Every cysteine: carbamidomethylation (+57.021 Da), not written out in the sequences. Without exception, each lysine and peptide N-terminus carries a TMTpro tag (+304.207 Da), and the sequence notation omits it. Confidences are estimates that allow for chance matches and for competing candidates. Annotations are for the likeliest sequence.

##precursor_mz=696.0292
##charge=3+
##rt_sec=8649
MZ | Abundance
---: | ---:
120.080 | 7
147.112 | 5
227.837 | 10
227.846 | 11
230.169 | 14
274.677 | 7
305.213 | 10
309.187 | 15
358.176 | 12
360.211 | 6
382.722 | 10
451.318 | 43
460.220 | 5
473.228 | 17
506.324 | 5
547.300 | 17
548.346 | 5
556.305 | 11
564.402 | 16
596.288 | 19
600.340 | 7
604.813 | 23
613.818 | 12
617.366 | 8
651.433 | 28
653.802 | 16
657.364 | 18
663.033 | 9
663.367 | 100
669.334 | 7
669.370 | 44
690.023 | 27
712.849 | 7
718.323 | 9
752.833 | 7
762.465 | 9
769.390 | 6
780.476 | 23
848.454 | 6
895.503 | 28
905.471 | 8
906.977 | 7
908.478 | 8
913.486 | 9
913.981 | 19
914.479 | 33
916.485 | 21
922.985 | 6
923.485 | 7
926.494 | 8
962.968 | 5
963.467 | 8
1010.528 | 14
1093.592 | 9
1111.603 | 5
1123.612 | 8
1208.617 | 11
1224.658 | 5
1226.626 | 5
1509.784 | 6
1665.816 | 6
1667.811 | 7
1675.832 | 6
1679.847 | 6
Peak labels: 120.080 [Imm-F], 274.677 [b2++], 305.213 [tag ion], 309.187 [b3-H3PO4++], 358.176 [b3++], 382.722 [b4-H3PO4++], 451.318 [y1], 473.228 [b5-H2O++], 547.300 [b7-H3PO4++], 548.346 [b2], 564.402 [y2], 596.288 [b7++], 604.813 [b8-H3PO4++], 617.366 [b3-H3PO4], 651.433 [y3], 653.802 [b8++], 663.367 [precursor-H3PO4+++], 669.334 [b9-H3PO4++], 690.023 [precursor-H2O+++], 712.849 [b10-H3PO4++], 718.323 [b9++], 752.833 [b10-H2O++], 762.465 [y4-H2O], 769.390 [b11-H3PO4++], 780.476 [y4], 895.503 [y5], 963.467 [b5], 1010.528 [y6], 1093.592 [b7-H3PO4], 1123.612 [y7], 1208.617 [b8-H3PO4], 1224.658 [y8]
Rank 1: SRS(+79.97)FTLDDESLK 98%
PTMs: phosphorylation on S3; Monoisotopic mass: 2085.0640 Da; Precursor mass error: +0.8 ppm; Matched intensity: 61%; Bond coverage: 10 of 11; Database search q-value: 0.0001; Source protein: Proline and serine-rich protein 2 (PROSER2, Q86WR7); Position in protein: 41-52; Protein's organism: Homo sapiens; Order not fixed by the main ion series: S1-R2

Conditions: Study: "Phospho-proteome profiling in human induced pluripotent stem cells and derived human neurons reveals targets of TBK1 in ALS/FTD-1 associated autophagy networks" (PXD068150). The specimen is from Homo sapiens. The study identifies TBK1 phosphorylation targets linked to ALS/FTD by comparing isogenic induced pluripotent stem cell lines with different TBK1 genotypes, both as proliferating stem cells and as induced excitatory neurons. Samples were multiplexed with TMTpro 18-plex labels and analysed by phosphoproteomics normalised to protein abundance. Conditions of this sample: method: TMTpro 18-plex, Orbitrap HCD MS2. Peptides were generated by digestion with trypsin. MS2 fragmentation method: HCD.